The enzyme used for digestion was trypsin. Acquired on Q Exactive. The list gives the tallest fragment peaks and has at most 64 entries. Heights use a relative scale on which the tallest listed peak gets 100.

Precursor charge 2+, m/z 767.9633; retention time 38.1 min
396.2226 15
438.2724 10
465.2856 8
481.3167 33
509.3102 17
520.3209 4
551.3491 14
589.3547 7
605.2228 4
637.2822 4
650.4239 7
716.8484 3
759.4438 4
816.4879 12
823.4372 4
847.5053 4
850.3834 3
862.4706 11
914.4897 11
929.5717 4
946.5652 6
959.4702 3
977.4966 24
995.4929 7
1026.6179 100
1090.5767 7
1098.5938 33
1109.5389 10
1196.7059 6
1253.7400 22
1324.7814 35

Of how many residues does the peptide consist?
Residues: 16.

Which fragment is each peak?
b5 396.22; internal PIGAV 438.27; y9²⁺ 465.29; b6 509.31; y5 589.35; prec-NH3²⁺ 759.44; y8 816.49; b10 847.51; y9 929.57; b11 946.57; y10 1026.62; y12 1196.71; y13 1253.74; y14 1324.78

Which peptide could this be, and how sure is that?
1. PLAGGLPIGAVLVTEK, probability 99%

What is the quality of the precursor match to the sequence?
From the calculated m/z, 767.9638, an error of -0.6 ppm follows.